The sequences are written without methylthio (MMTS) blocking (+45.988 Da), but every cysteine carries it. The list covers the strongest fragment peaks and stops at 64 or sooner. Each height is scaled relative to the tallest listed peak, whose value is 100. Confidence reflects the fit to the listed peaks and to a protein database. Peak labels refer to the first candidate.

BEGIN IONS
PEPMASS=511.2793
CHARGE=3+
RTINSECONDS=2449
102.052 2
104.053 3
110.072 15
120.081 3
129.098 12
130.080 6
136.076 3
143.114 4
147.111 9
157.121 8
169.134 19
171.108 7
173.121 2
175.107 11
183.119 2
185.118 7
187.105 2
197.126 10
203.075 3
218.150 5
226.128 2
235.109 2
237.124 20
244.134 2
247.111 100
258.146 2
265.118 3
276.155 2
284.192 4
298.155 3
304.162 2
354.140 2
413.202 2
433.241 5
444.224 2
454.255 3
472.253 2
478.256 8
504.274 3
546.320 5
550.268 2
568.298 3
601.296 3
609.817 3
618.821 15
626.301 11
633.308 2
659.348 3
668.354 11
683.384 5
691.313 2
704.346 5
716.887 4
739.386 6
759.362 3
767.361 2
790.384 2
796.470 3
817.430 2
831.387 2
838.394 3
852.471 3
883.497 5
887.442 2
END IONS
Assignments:
147.111,y1
218.150,y2
433.241,y4
546.320,y5
683.384,y6
796.470,y7
883.497,y8
568.298,y10++
618.821,y11++
668.354,y12++
716.887,y13++
478.256,y13+++
197.126,b2
609.817,y11-H2O++
659.348,y12-H2O++
169.134,a2
354.140,internal TDH
413.202,internal PVTD
110.072,imm H
Candidate: VPVTDHSLHLSQAK 0.99
PTMs: none | Molecular formula: C67H110N20O21 | Precursor mass error: +0.4 ppm | Intensity explained: 32% | Organism: Gallus gallus | Order not shown by the fragments: D5-H6, S11-Q12

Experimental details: Sample: Gallus gallus. Sample conditions: strain: specific-pathogen-free White Leghorn; material: spleen; time: 4 days post-infection. Proteolysis: trypsin. Acquisition instrument: Q Exactive.